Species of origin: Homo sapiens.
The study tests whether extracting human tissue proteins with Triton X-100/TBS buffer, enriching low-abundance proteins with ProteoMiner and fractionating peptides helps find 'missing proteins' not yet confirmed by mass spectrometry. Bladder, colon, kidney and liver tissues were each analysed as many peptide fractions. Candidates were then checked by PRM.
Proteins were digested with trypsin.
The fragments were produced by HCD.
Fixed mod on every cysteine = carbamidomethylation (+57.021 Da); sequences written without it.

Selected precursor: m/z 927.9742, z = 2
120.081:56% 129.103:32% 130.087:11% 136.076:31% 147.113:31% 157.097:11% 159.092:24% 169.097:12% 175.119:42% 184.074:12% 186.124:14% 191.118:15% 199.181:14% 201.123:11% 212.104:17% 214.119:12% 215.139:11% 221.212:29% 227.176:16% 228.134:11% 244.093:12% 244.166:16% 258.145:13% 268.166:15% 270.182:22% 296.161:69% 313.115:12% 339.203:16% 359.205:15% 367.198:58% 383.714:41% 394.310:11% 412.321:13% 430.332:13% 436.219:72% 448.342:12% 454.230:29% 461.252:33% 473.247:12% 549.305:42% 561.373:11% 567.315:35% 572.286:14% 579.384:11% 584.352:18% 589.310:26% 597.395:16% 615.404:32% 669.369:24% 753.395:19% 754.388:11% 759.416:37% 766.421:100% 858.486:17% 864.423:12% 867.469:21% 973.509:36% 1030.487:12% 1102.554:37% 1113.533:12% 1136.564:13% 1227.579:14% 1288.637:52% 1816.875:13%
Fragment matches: y1-H2O (129.103); y1-NH3 (130.087); y1 (147.113); VG internal (157.097); imm. W (159.092); SL internal (201.123); y2-NH3 (258.145); a3 (268.166); VGL internal (270.182); b3 (296.161); a4 (339.203); b4 (367.198); b5-H2O (436.219); b5 (454.230); y3 (461.252); b6-H2O (549.305); b6 (567.315); y4-NH3 (572.286); y4 (589.310); b7 (753.395); y6 (759.416); y7 (858.486); b8-H2O (864.423); y8 (973.509); y9 (1102.554); y10 (1288.637)
Hits:
* [-17.0265]-QLAASLWEDVGLQWQK (prob. 0.99)
PTMs: cyclisation to pyroglutamate on the N-terminus; Monoisotopic mass: 1853.9312 Da; Precursor error: +1.4 ppm; Share of listed intensity explained: 51%; Bonds covered: 11 of 15; From protein: Dynein axonemal assembly factor 5 (DNAAF5, Q86Y56); Order not fixed by the main ion series: Q1-A3, G11-L12, W14-Q15